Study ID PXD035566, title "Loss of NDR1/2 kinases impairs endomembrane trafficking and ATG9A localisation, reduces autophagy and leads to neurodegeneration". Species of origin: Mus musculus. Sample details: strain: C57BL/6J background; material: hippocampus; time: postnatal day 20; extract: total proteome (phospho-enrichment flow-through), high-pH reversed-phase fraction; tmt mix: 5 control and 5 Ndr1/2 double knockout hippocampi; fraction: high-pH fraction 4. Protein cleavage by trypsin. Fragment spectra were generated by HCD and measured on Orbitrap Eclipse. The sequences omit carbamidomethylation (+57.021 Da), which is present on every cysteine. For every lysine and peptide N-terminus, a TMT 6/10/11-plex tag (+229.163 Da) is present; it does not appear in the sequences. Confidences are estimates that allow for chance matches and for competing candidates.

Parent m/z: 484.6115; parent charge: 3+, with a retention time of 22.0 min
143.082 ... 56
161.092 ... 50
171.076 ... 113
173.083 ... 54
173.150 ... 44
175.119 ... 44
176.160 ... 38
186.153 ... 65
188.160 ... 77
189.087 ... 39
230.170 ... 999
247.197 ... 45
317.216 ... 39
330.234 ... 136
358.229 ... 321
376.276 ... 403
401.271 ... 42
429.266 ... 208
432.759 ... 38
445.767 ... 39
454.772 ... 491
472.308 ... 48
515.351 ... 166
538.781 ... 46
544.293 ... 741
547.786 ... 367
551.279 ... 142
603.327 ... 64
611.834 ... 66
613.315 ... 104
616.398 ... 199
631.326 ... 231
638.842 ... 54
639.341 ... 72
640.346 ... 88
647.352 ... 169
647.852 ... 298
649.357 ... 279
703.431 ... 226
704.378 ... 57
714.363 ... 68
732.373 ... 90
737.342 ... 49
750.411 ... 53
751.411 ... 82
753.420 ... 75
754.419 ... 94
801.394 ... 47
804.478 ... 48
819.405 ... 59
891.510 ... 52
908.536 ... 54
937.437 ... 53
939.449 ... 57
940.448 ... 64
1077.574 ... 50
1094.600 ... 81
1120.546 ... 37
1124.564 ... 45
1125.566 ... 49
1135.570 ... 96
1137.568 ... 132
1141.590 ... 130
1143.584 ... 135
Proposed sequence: QADSTSTRK
Confidence: 0.99
Alternatives: none close
PTMs: only the fixed ones; Calculated monoisotopic mass: 1450.8146 Da; Backbone bonds with an ion: 7 of 8; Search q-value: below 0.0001; Source protein: G protein-regulated inducer of neurite outgrowth 1 (Gprin1, Q3UNH4); Position in protein: 113-121; Protein's organism: Mus musculus
Assignments: [(376.276, "y1"), (317.216, "y3++"), (908.536, "y6"), (454.772, "y6++"), (1094.600, "y8"), (358.229, "b1"), (429.266, "b2"), (544.293, "b3"), (631.326, "b4"), (732.373, "b5"), (819.405, "b6"), (538.781, "b8++"), (515.351, "y2-NH3"), (616.398, "y3-NH3"), (703.431, "y4-NH3"), (804.478, "y5-NH3"), (891.510, "y6-NH3"), (445.767, "y6-H2O++"), (1077.574, "y8-NH3"), (613.315, "b4-H2O"), (714.363, "b5-H2O"), (801.394, "b6-H2O"), (330.234, "a1"), (401.271, "a2"), (603.327, "a4"), (704.378, "a5"), (161.092, "internal ST-CO"), (171.076, "internal ST-H2O"), (189.087, "internal ST"), (230.170, "whole tag")]